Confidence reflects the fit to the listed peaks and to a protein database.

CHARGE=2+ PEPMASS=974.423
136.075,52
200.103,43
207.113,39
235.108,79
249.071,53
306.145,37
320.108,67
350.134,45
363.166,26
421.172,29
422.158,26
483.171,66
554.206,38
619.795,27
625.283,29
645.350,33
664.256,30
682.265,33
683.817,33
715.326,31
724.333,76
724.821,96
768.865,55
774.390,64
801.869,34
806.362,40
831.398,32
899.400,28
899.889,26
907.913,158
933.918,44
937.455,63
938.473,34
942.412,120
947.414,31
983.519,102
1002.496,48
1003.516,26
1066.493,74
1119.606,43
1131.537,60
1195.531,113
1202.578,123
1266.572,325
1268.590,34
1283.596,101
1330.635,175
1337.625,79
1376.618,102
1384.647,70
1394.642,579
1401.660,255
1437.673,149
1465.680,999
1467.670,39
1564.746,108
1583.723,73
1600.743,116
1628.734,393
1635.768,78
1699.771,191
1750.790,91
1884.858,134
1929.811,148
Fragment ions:
136.08 immonium Y
200.10 internal AQ
207.11 internal AY-CO
235.11 internal AY
249.07 y2
306.15 internal AYA
320.11 y3
350.13 internal YAD
363.17 internal QAY
421.17 internal AYAD
422.16 internal EYE
483.17 y4
554.21 y5
625.28 b10-NH3²⁺
645.35 b5
664.26 y6-H2O
682.27 y6
724.33 b12-H2O²⁺
724.82 b12-NH3²⁺
774.39 b6
806.36 b13-NH3²⁺
899.40 b15-NH3²⁺
907.91 b15²⁺
937.46 b7
1002.50 b8-CH4SO
1066.49 b8
1131.54 b9-CH4SO
1195.53 b9
1202.58 b10-CH4SO
1266.57 b10
1330.64 b11-CH4SO
1376.62 b11-H2O
1394.64 b11
1437.67 a12
1465.68 b12
1564.75 b13-CH4SO
1600.74 a13
1628.73 b13
1635.77 b14-CH4SO
1699.77 b14
1750.79 b15-CH4SO
Match: NKRM[Oxidation]VEYEEAQAYADD
Estimated probability: 0.99
Modified residues: oxidation on M4 | Calculated mass: 1946.8316 Da | Explained intensity: 76% | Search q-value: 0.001 | Protein match: Ras-related protein Rab-5B (RAB5B, P61020) | Position in protein: 139-154 | Order not fixed by the main ion series: N1-V5

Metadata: Organism(s): Homo sapiens. Experimental condition: strain: C1R.B*07:02; material: B-lymphoblastoid cells; genotype: transfected with HLA-B*07:02; treatment: uninfected; extract: HLA class I peptides immunopurified with W6/32 antibody; fraction: pool 3. Was there a digestion step? No, the peptides were measured without protease treatment. The measurements were made on Q Exactive.